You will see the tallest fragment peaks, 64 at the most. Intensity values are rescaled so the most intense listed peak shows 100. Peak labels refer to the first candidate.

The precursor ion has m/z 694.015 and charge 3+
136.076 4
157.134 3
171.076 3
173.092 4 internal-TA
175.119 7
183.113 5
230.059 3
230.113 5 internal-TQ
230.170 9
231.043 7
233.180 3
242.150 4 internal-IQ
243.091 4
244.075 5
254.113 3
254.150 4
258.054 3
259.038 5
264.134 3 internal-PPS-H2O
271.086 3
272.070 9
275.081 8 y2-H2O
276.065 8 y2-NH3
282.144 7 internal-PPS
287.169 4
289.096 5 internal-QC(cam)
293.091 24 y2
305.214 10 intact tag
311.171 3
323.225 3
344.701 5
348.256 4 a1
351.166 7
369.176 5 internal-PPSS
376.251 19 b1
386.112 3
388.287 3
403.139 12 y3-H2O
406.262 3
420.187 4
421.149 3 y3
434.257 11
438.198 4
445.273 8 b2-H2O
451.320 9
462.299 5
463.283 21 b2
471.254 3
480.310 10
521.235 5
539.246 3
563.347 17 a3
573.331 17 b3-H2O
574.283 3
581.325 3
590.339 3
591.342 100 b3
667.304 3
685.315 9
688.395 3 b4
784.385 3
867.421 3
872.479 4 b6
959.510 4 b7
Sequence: (tmtpro)-ASQPPSSSTQVTAIQC(cam)N, near certain, 99%
PTMs: a TMTpro tag on the N-terminus and carbamidomethylation on C16; Calculated monoisotopic mass: 2079.0227 Da; Backbone bonds with an ion: 8 of 16; Organism: Rattus norvegicus; Measured neutral mass: 2079.023 Da; Order not shown by the fragments: P5-S6, S8-I14, C16-N17

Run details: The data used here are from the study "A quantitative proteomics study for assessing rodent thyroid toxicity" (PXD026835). Sample from Rattus norvegicus. Experimental condition: strain: Wistar (RjHan:WI), male; material: liver; fraction: 2. The protein sample was treated with trypsin for digestion. Instrument and fragmentation method: Q Exactive HF, HCD.